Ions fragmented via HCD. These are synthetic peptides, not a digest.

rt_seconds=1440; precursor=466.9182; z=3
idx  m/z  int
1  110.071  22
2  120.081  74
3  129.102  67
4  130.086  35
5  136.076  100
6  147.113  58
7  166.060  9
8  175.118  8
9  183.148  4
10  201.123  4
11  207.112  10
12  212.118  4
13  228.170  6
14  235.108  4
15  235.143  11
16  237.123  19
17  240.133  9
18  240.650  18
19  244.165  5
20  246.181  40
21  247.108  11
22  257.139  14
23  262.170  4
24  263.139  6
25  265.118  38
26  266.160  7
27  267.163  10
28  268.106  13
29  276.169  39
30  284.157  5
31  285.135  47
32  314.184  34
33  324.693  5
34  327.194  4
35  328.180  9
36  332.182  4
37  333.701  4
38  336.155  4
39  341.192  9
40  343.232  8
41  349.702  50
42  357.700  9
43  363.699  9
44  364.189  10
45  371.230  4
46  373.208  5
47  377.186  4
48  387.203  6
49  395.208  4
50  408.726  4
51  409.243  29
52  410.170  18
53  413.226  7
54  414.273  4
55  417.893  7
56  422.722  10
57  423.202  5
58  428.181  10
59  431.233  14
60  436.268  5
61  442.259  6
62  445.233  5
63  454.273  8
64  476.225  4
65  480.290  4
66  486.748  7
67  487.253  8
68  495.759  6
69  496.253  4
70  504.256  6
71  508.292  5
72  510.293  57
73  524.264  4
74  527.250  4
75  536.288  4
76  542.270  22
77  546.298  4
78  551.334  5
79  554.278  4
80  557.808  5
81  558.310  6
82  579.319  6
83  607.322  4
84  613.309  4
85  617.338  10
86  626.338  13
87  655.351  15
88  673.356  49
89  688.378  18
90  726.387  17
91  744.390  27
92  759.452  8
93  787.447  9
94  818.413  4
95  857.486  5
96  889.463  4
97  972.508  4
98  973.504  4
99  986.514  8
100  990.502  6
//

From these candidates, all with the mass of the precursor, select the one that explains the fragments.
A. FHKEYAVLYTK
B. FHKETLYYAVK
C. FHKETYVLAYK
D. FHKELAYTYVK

D fits best. b and y ions with a match: 8 for A, 10 for B, 8 for C and 21 for D.

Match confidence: 0.99
Ion assignments: 136.076 = immonium Y, 120.081 = immonium F, 129.102 = y1-H2O, 147.113 = y1, 510.293 = y4, 673.356 = y5, 285.135 = b2, 246.181 = y2, 265.118 = internal YT, 130.086 = y1-NH3, 409.243 = y3, 744.390 = y6, 110.071 = immonium H, 542.270 = b4, 237.123 = internal YT-CO, 410.170 = internal YTY-H2O, 726.387 = b6, 655.351 = b5, 257.139 = a2, 626.338 = y10++, 247.108 = internal YT-H2O, 235.143 = internal YV-CO, 428.181 = internal YTY, 207.112 = internal AY-CO, 617.338 = y10-H2O++, 364.189 = y6-NH3++, 363.699 = b6++, 328.180 = b5++, 986.514 = y8, 487.253 = b8-H2O++ isotope, 417.893 = y10+++, 266.160 = internal HK, 486.748 = b8-H2O++, 413.226 = b3, 263.139 = internal YV, 990.502 = b8, 228.170 = y2-H2O, 558.310 = y9++ isotope, 495.759 = b8++, 445.233 = b7++, 857.486 = y7, 557.808 = y9++, 889.463 = b7, 235.108 = internal AY, 524.264 = b4-H2O, 371.230 = internal KEL, 527.250 = internal YTYV, 336.155 = internal AYT